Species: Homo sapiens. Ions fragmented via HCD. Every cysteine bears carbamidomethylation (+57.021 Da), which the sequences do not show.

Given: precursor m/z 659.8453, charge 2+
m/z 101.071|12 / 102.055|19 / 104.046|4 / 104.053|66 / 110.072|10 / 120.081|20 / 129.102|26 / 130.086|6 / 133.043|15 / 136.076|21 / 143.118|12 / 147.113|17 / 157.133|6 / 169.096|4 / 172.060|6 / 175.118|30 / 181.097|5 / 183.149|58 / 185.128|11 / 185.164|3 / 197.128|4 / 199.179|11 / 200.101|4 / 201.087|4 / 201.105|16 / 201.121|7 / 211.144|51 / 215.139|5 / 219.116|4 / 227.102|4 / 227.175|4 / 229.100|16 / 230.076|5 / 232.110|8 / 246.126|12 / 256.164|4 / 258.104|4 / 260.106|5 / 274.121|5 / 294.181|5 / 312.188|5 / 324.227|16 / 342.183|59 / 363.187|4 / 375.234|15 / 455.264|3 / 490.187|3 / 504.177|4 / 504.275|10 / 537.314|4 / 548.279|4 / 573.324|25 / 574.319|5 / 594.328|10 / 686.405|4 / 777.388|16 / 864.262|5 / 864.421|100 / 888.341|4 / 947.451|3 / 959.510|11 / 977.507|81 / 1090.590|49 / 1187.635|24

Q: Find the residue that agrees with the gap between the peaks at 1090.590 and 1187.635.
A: The gap amounts to 97.045; the matching residue is proline (P) at residue mass 97.053.

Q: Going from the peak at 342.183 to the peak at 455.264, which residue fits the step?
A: gap=113.081; residue=leucine or isoleucine (L/I); residue mass=113.084

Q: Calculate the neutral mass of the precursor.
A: Neutral mass = 2 × (m/z − 1.00728) = 1317.676 Da.

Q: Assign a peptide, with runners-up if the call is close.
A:
1. MPLLSCLESLR: confident

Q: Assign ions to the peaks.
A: y1 = 175.118; y3 = 375.234; y4 = 504.275; y6 = 777.388; y7 = 864.421; y8 = 977.507; y9 = 1090.590; y10 = 1187.635; y10^2 = 594.328; b2 = 229.100; b3 = 342.183; b4 = 455.264; a2 = 201.105; internal-PL-28 = 183.149; internal-LL-28 = 199.179; internal-LS = 201.121; internal-PL = 211.144; internal-LL = 227.175; internal-CL-28 = 246.126; internal-CL = 274.121; internal-PLL = 324.227; immonium E = 102.055; immonium M = 104.053; immonium C(cam) = 133.043

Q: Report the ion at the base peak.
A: mz=864.421; ion=y7; description=the last 7 residues (SCLESLR), charge 1+